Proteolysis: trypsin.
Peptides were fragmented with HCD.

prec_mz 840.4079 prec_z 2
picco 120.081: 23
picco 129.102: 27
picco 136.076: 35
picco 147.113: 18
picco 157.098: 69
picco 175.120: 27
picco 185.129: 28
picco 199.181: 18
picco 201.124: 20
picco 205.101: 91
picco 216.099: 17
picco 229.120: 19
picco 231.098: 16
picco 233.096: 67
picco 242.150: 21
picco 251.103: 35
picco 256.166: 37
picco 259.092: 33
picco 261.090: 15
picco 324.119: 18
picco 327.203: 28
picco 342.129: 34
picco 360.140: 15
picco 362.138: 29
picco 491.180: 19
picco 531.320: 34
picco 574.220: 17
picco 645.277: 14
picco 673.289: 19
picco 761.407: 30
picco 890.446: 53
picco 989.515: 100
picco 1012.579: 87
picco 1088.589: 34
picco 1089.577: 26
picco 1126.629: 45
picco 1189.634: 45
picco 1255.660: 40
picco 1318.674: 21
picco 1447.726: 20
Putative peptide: TMEETVVETEGEVVK [almost certain]
Elemental formula: C70H118N16O29S; Explained intensity: 58%; Bond coverage: 9 of 14; Observed mass: 1678.801 Da
Annotation: y1-H2O 129.102, y1 147.113, TV internal 201.124, a2 205.101, VE internal 229.120, ET internal 231.098, b2 233.096, EE internal 259.092, ME internal 261.090, EET-H2O internal 342.129, EET internal 360.140, b3 362.138, b4 491.180, y5 531.320, b5-H2O 574.220, b6-H2O 673.289, y7 761.407, y8 890.446, y9 989.515, y10 1088.589, y11 1189.634, y12 1318.674, y13 1447.726